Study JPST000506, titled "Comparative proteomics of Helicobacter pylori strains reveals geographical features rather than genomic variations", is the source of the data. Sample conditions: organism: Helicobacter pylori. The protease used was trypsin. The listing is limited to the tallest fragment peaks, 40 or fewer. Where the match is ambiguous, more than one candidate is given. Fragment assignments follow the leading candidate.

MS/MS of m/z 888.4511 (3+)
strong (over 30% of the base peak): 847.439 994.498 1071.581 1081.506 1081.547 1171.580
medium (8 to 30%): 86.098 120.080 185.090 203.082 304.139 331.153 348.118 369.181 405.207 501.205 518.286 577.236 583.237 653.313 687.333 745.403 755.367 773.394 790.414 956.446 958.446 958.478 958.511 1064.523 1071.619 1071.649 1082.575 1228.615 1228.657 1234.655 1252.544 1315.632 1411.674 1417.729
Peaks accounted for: 405.207 y3 +TER | 518.286 y4 +L | 790.414 y7 +GNT | 847.439 y8 +G | 994.498 y9 +F | 1081.547 y10 +S | 1228.615 y11 +F | 1315.632 y12 +S | 958.511 b10 | 1071.581 b11 +I | 1234.655 b12 +Y | 773.394 y7-NH3 | 1411.674 y13-H2O | 1417.729 b14-H2O | 1064.523 b21-H2O^2+ | 1171.580 b23-H2O^2+ | 369.181 int. PVGD | 86.098 Imm-L/I | 120.080 Imm-F
Peptide: KGIPVGDSGFIYNSFSFGGNTLTER
Reliability: strong
PTMs: none; Calculated mass: 2662.3027 Da; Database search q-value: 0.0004; Order not shown by the fragments: K1-F10, G19-T21, T23-R25